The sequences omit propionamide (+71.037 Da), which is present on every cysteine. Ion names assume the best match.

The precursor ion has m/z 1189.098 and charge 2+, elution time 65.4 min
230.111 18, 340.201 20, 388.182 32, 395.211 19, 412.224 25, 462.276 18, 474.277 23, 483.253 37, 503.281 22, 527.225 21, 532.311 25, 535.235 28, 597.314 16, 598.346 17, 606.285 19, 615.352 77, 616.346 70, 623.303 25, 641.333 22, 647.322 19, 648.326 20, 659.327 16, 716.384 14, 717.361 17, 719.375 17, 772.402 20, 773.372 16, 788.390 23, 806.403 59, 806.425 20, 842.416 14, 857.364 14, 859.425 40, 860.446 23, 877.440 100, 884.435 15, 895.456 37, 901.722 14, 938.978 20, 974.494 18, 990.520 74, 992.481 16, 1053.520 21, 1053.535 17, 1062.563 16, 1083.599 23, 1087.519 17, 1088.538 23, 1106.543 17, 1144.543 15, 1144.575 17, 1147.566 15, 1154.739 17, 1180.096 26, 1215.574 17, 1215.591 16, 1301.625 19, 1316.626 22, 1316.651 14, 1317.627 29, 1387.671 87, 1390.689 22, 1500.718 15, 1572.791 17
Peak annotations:
615.352  y5+
716.384  y6+ +T
1087.519  y10+
1144.575  y11+ +G
1215.591  y12+ +A
1316.651  y13+ +T
1387.671  y14+ +A
895.456  y18++
938.978  y19++ +S
974.494  y20++ +A
1053.520  y22++ +SA
659.327  b8+
806.403  b9+ +F
877.440  b10+ +A
990.520  b11+ +I
884.435  y8-H2O+
412.224  b5-H2O+
483.253  b6-H2O+
641.333  b8-H2O+
788.390  b9-H2O+
859.425  b10-H2O+
1180.096  precursor-H2O++
230.111  int SAA
First choice: SALSAASAFAIATAGANEGTPNKEK
Probability: 99%
Alternative assignments: n/a
Modifications: none
Formula: C101H165N29O37
Matched intensity: 48%
Backbone bonds with an ion: 14 of 24
Species: Homo sapiens
Precursor neutral mass: 2376.181 Da
Order not fixed by the main ion series: S1-L3, S4-A5, A16-G19, P21-K25

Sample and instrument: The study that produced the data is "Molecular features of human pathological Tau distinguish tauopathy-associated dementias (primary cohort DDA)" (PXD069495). The biological source of the sample is Homo sapiens. The sample was digested using trypsin. What were the spectra measured on? timsTOF Pro.